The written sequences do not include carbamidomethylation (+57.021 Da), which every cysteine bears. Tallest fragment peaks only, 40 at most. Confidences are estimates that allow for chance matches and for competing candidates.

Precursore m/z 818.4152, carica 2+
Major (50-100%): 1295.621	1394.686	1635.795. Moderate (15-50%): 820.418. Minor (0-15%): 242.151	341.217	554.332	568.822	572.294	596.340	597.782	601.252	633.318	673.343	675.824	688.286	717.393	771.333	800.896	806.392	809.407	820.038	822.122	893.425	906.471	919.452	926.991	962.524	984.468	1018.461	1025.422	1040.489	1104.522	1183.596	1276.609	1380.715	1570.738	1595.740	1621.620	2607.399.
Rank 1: IQVPASFGYGNAQQR [90%]
Calculated monoisotopic mass: 1634.8165 Da | Bonds covered: 5 of 14 | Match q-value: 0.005
Fragment assignments: 1295.621 is y12; 1394.686 is y13; 341.217 is b3; 893.425 is y8; 809.407 is prec-H2O 2+; 1040.489 is y9; 673.343 is y6; 596.340 is b6; 242.151 is b2

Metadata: In terms of species, the sample is from Phytophthora nicotianae. Conditions of this sample: material: zoospore flagella membrane fraction; time: zoospore stage; medium: V8 liquid medium, then 2% water agar for 7 days, zoospores released in water; extract: membrane-enriched (Mem-PER), SDS-PAGE gel band in-gel tryptic digest. The sample was digested using trypsin. Mass spectrometer used: timsTOF Pro.